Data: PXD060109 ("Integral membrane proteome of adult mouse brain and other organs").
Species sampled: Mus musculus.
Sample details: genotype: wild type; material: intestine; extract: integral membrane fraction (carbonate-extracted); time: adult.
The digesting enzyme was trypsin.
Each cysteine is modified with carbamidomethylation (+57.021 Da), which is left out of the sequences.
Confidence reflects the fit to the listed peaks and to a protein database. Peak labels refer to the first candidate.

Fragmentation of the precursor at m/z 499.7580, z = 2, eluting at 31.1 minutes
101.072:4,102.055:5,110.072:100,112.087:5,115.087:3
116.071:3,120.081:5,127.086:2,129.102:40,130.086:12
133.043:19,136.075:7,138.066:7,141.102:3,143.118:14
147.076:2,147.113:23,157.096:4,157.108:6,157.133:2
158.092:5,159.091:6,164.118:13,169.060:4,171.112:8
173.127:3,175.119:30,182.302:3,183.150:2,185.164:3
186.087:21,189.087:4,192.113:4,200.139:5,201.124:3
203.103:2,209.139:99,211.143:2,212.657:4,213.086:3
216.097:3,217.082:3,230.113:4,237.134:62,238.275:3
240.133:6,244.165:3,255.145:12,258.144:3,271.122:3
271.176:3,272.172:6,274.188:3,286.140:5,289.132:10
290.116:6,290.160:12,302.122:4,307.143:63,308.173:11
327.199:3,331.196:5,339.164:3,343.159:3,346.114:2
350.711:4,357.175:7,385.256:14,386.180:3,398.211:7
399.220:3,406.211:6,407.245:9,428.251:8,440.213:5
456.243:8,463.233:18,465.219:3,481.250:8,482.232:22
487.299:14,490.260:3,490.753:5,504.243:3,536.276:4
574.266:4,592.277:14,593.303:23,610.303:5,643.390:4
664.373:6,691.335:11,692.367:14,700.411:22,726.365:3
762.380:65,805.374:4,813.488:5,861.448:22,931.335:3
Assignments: 110.072 [immonium H], 209.139 [a2], 762.380 [y7], 307.143 [y2], 237.134 [b2], 129.102 [y1-H2O], 147.113 [y1], 593.303 [b6], 861.448 [y8], 133.043 [immonium C(cam)], 463.233 [y4], 143.118 [internal VA-CO], 592.277 [y5], 692.367 [b7], 130.086 [y1-NH3], 290.160 [b3-H2O], 691.335 [y6], 308.173 [b3], 289.132 [y2-H2O], 407.245 [b4], 171.112 [internal VA], 357.175 [internal AVEG], 664.373 [a7], 406.211 [y3], 290.116 [y2-NH3], 490.753 [prec-H2O^2], 286.140 [internal VEG], 102.055 [immonium E], 574.266 [y5-H2O], 536.276 [b5], 157.096 [internal GV], 399.220 [internal VAVE]
Proposed peptides: {"HVAVEGVCK": "confident, 99%"}
Modifications: only the fixed ones
Mass error: -0.1 ppm
Intensity explained: 65%
Bond coverage: 8 of 8
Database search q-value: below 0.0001
Measured neutral mass: 997.501 Da
Order taken from the database: none